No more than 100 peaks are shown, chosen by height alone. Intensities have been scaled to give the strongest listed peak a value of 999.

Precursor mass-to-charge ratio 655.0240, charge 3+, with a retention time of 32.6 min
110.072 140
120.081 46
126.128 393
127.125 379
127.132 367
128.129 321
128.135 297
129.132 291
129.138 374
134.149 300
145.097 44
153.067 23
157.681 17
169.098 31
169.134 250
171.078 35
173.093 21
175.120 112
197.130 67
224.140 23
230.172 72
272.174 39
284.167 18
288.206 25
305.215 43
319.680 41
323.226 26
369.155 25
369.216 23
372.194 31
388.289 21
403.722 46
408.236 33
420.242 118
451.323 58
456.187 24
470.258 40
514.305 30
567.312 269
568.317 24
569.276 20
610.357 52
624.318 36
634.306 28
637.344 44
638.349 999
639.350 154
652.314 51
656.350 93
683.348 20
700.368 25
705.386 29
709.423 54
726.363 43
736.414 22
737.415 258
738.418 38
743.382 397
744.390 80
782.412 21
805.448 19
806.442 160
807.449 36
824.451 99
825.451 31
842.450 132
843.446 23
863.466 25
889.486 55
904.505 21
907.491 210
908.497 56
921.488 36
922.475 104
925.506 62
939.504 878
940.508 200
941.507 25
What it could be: {"[TMTpro]-DFAVSTVPVSGSSHLR": "99%"}
Molecular formula: C80[13C]7H140N22[15N]2O27
Theoretical neutral mass: 1962.0495 Da
Species: Mus musculus
Precursor neutral mass: 1962.050 Da
Identified fragments: 110.07 [imm. H] | 120.08 [imm. F] | 126.13 [reporter] | 127.13 [reporter] | 127.13 [reporter] | 128.13 [reporter] | 128.14 [reporter] | 129.13 [reporter] | 129.14 [reporter] | 134.15 [reporter] | 169.13 [int. VP-CO] | 175.12 [y1] | 197.13 [int. VP] | 288.21 [y2] | 305.22 [cleaved tag] | 369.16 [int. GSSH] | 372.19 [y7²⁺] | 408.24 [y3-NH3] | 420.24 [b1] | 470.26 [y9²⁺] | 567.31 [b2] | 568.32 [b2 13C] | 610.36 [a3] | 638.35 [b3] | 639.35 [b3 13C] | 709.42 [a4] | 737.42 [b4] | 738.42 [b4 13C] | 743.38 [y7] | 744.39 [y7 13C] | 806.44 [b5-H2O] | 807.45 [b5-H2O 13C] | 824.45 [b5] | 825.45 [b5 13C] | 842.45 [y8] | 843.45 [y8 13C] | 907.49 [b6-H2O] | 908.50 [b6-H2O 13C] | 921.49 [y9-H2O] | 922.48 [y9-NH3] | 925.51 [b6] | 939.50 [y9] | 940.51 [y9 13C] | 941.51 [y9 13C2]

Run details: Sample source (organism): Mus musculus. Experimental condition: material: medial prefrontal cortex. For digestion, trypsin was used. Spectra were acquired on Orbitrap Fusion Lumos.